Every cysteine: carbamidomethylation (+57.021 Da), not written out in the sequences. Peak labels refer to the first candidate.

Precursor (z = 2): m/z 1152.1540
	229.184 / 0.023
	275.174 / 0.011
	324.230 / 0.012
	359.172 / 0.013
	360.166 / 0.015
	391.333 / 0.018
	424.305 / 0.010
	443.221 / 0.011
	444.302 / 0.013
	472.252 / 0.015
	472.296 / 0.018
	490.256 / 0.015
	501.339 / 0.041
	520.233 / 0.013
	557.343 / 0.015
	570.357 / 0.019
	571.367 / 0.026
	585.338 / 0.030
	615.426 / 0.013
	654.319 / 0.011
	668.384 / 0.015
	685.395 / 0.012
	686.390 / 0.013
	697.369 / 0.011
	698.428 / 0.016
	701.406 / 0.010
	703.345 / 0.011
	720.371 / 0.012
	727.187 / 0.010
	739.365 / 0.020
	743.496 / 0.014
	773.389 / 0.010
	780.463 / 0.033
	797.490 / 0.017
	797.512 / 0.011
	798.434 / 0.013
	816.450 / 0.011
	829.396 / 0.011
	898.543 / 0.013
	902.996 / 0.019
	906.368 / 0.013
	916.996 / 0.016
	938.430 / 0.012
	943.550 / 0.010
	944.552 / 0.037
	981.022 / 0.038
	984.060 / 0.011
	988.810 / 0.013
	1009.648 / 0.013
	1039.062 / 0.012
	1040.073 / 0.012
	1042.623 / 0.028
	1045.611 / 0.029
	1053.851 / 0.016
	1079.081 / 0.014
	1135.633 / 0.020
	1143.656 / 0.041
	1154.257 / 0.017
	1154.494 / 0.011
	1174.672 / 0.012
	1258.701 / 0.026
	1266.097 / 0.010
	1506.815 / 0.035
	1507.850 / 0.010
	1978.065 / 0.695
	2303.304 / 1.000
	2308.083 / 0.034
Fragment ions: y2 (275.174), y4 (501.339), y8 (943.550), y9 (1042.623), y11 (1258.701), y13 (1506.815), y17 (1978.065), y18^2 (1039.062), b5 (570.357), b7 (797.490), b8 (898.543), b9 (1045.611), y17-NH3^2 (981.022), b7-NH3 (780.463), prec-NH3^2 (1143.656), prec (2303.304), int PFN (359.172), int SNQI (443.221), int PFNI (472.252), int PFNITF (720.371)
Candidates, best first:
1. ILVPFNITFSEVSNQIILQK - 99%
PTMs: none; Chemical formula: C108H175N25O30; Monoisotopic mass: 2302.2937 Da; Precursor mass error: -0.1 ppm; Bond coverage: 10 of 19; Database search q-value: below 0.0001

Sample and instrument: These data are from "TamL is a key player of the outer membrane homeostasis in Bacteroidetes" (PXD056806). The sample originates from Flavobacterium johnsoniae. Conditions of this sample: medium: CYE medium. The proteins were cleaved with trypsin. Instrument: timsTOF Pro.